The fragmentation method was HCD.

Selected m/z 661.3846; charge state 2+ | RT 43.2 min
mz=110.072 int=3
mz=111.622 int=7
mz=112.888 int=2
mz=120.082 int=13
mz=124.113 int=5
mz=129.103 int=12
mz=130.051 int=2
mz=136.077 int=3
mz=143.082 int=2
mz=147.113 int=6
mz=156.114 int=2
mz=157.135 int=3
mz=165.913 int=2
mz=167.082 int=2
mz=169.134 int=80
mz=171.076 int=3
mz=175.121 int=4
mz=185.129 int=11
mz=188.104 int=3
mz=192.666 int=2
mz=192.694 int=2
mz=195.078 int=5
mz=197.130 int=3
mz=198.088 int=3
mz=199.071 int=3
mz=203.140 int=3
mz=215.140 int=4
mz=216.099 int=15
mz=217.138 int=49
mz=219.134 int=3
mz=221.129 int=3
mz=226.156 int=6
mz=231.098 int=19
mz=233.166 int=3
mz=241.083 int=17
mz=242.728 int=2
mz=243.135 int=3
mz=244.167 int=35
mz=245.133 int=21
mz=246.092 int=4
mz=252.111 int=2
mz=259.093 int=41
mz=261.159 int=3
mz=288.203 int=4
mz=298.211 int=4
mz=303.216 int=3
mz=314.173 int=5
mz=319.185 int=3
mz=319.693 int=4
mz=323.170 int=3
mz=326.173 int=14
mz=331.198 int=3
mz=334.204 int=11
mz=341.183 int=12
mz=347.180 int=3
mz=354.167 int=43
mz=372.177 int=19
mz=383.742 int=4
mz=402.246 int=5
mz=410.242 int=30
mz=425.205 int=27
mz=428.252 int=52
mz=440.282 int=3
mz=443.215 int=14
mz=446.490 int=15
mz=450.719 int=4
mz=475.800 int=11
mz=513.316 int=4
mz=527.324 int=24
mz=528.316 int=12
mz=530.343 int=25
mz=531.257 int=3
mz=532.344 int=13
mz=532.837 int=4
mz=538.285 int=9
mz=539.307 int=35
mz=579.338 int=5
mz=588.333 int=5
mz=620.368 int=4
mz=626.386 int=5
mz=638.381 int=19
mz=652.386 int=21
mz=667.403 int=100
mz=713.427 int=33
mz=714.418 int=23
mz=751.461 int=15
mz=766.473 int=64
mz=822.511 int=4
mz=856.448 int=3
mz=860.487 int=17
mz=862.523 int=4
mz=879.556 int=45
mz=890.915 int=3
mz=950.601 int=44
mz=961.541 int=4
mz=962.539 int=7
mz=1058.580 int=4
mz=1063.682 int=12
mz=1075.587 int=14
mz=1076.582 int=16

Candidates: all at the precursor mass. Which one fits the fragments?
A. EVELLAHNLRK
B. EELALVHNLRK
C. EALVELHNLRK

Choice B, EELALVHNLRK. Tally of matched b and y ions: 6 for A, 17 for B and 7 for C.

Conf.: firm, 99%
Explained peaks:
| m/z | ion |
|---|---|
| 147.113 | y1+ |
| 303.216 | y2+ |
| 530.343 | y4+ |
| 667.403 | y5+ |
| 334.204 | y5++ |
| 766.473 | y6+ |
| 383.742 | y6++ |
| 879.556 | y7+ |
| 440.282 | y7++ |
| 950.601 | y8+ |
| 475.800 | y8++ |
| 1063.682 | y9+ |
| 532.344 | y9++ |
| 259.093 | b2+ |
| 372.177 | b3+ |
| 443.215 | b4+ |
| 588.333 | b10++ |
| 129.103 | y1-H2O+ |
| 513.316 | y4-NH3+ |
| 862.523 | y7-NH3+ |
| 241.083 | b2-H2O+ |
| 354.167 | b3-H2O+ |
| 425.205 | b4-H2O+ |
| 538.285 | b5-H2O+ |
| 231.098 | a2+ |
| 652.386 | precursor-H2O++ |
| 157.135 | int(LA-CO) |
| 185.129 | int(LA) |
| 215.140 | int(EL-CO) |
| 243.135 | int(EL) |
| 252.111 | int(HN) |
| 298.211 | int(LAL) |
| 314.173 | int(ELA) |
| 110.072 | Imm-H |